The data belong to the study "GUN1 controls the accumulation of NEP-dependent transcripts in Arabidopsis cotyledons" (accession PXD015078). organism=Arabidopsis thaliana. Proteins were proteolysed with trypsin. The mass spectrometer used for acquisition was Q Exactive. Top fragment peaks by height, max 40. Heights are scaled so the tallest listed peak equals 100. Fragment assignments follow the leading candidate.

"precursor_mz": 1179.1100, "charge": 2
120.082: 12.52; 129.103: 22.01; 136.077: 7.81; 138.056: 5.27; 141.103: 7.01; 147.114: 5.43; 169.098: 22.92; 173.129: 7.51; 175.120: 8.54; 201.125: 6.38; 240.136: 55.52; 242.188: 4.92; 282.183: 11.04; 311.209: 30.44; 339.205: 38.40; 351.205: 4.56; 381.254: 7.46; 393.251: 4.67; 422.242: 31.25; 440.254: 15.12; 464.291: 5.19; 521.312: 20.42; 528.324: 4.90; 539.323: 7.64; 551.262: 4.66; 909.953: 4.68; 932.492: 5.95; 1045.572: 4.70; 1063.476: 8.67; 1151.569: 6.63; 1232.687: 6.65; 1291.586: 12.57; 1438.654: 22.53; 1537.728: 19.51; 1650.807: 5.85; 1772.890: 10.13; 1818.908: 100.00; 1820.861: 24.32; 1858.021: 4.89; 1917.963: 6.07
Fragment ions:
175.120: y1
1063.476: y10
1291.586: y12
1438.654: y13
1537.728: y14
1650.807: y15
1818.908: y17
909.953: y17(2+)
1917.963: y18
201.125: b2
440.254: b5
539.323: b6
351.205: b4-H2O
422.242: b5-H2O
521.312: b6-H2O
173.129: a2
141.103: int. PA-CO
169.098: int. PA
240.136: int. PAA
282.183: int. PAI
339.205: int. VPAA
381.254: int. VPAI
528.324: int. PAIVF
120.082: Imm-F
Top candidate: TVPAAVPAIVFLS[Formyl]GGQSEEEATR (prob. 0.35); alternatively another sequence or form (prob. 0.65)